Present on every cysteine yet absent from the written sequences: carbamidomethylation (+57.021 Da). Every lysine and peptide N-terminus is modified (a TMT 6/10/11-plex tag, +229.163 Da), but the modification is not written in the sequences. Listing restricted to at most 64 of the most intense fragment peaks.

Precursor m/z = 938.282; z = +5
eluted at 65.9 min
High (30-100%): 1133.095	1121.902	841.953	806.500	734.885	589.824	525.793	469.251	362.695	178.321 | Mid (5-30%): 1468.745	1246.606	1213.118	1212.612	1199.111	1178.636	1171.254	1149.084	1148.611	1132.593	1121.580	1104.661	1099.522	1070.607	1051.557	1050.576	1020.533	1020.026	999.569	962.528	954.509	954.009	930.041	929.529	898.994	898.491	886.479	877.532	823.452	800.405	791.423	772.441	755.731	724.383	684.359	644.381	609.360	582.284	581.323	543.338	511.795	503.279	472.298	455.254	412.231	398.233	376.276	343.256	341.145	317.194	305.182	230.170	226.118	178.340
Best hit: LEHDVNIQFPDKDDGNQPQDQITITGYEKNTEAAR (high)
PTMs: only the fixed ones
From protein: Vigilin (HDLBP, Q00341)
Location: 1080-1114
Taxon: Homo sapiens
Order not shown by the fragments: P10-Q17, P18-Q19, G26-E32, A33-R35
Identified fragments: [(317.194, "y3+"), (684.359, "y10++"), (1468.745, "y11+"), (734.885, "y11++"), (791.423, "y12++"), (841.953, "y13++"), (898.491, "y14++"), (962.528, "y15++"), (1020.026, "y16++"), (1132.593, "y18++"), (1121.580, "y26+++"), (343.256, "b1+"), (472.298, "b2+"), (609.360, "b3+"), (305.182, "b3++"), (724.383, "b4+"), (362.695, "b4++"), (823.452, "b5+"), (412.231, "b5++"), (469.251, "b6++"), (1050.576, "b7+"), (525.793, "b7++"), (1178.636, "b8+"), (589.824, "b8++"), (1212.612, "b17++"), (954.009, "y15-NH3++"), (226.118, "QP internal"), (341.145, "PQD internal"), (800.405, "PDKDD internal"), (230.170, "tag ion"), (898.994, "y14++ 13C"), (954.509, "y15-NH3++ 13C"), (1020.533, "y16++ 13C"), (1133.095, "y18++ 13C"), (1213.118, "b17++ 13C")]

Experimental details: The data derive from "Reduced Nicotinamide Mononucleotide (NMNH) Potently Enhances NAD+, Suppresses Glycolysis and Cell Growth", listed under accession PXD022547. The sample under study is from Homo sapiens. Recorded for this sample: material: cultured cells. The digesting enzyme was trypsin. Instrument = Orbitrap Fusion Lumos; fragmentation = HCD.